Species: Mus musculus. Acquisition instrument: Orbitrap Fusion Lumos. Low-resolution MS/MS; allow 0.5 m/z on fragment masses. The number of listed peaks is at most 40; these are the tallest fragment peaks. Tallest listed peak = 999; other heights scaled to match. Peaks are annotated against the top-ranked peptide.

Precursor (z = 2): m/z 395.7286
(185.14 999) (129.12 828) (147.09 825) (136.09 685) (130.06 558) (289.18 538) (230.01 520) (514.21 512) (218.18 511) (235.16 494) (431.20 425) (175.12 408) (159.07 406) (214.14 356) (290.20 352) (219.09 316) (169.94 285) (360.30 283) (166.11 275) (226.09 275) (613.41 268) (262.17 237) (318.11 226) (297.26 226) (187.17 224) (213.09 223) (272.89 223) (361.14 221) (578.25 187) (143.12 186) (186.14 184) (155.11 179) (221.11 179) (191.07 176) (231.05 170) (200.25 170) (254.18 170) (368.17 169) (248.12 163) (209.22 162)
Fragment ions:
ion	m/z
y1 +K	147.09
y2 +A	218.18
y3 +A	289.18
y6 +M[+15.9949]AA	578.25
b2 +IV	213.09
y1-H2O	129.12
a2	185.14
y4 or b3	360.30
y5 or b4	431.20
Candidate sequences:
1. IVM[+15.9949]AAAAK - very strong, 99%
Cleavages seen: 4 of 7 | Order not shown by the fragments: I1-V2, M3-A5